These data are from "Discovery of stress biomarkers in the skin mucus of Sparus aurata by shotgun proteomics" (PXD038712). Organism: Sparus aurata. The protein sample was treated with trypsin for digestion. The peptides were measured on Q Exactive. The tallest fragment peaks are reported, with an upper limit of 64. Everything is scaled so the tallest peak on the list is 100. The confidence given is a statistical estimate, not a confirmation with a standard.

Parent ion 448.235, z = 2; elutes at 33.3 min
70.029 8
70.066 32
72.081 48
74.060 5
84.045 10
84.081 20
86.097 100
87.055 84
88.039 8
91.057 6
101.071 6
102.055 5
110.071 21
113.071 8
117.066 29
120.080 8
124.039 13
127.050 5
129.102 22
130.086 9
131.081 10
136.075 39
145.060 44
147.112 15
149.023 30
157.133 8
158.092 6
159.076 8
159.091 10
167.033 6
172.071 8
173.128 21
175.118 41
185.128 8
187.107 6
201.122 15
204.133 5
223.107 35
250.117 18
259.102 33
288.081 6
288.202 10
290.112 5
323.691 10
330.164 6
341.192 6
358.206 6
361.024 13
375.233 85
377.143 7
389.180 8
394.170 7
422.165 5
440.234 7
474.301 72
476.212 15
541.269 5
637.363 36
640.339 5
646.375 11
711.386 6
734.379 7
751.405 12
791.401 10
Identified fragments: 175.12 is y1 +R, 288.20 is y2 +L, 375.23 is y3 +S, 474.30 is y4 +V, 637.36 is y5 +Y, 751.41 is y6 +N, 145.06 is b2 +SG, 259.10 is b3 +N, 422.17 is b4 +Y, 158.09 is y1-NH3, 358.21 is y3-NH3, 734.38 is y6-NH3, 791.40 is y7-NH3, 127.05 is b2-H2O, 117.07 is a2, 394.17 is a4, 172.07 is internal GN, 173.13 is internal SL-CO, 187.11 is internal VS, 201.12 is internal SL, 72.08 is V immonium, 86.10 is L/I immonium, 87.06 is N immonium, 136.08 is Y immonium
Top hit: SGNYVSLR, 99%
Modifications: none
Molecular formula: C38H62N12O13
Intensity explained: 62%
Bonds covered: 6 of 7
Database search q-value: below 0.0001
From protein: B30.2/SPRY domain-containing protein (LOC115570588, A0A671Y6K9)
Protein positions: 782-789
Species: Sparus aurata